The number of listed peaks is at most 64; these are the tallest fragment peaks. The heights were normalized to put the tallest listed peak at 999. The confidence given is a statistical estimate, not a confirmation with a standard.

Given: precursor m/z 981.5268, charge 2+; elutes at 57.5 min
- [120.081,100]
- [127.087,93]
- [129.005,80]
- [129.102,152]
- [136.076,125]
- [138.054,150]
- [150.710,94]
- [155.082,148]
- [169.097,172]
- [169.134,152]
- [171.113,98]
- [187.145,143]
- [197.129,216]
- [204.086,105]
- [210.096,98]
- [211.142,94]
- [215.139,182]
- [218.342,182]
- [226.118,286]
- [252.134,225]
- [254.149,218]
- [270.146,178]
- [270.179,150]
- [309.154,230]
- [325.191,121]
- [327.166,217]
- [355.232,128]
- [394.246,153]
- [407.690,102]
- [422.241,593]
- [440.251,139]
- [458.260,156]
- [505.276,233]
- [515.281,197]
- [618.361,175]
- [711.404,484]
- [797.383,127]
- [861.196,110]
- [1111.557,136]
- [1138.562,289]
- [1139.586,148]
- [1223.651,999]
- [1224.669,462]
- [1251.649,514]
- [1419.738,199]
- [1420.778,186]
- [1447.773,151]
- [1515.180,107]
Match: GAPARDTGAPIMIPVGPATLG (0.90)
Monoisotopic mass: 1961.0404 Da; Error: -0.7 ppm; Explained intensity: 50%; Bond coverage: 6 of 20; Precursor neutral mass: 1961.039 Da
Peak labels:
171.113,y2-H2O
226.118,b3
252.134,int. PAT-H2O
254.149,int. PVG
270.146,int. PAT
327.166,int. TGAP
422.241,int. PVGPA
440.251,y5-H2O
458.260,y5
515.281,y6
711.404,y8
797.383,b9
1138.562,b12
1223.651,a13
1251.649,b13
1447.773,b15

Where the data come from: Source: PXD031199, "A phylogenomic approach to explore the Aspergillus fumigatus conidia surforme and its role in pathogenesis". Conditions of this sample: material: conidial surface peptides (trypsin shaving); medium: potato dextrose agar. Proteolysis was carried out with trypsin. Data acquired on Q Exactive HF.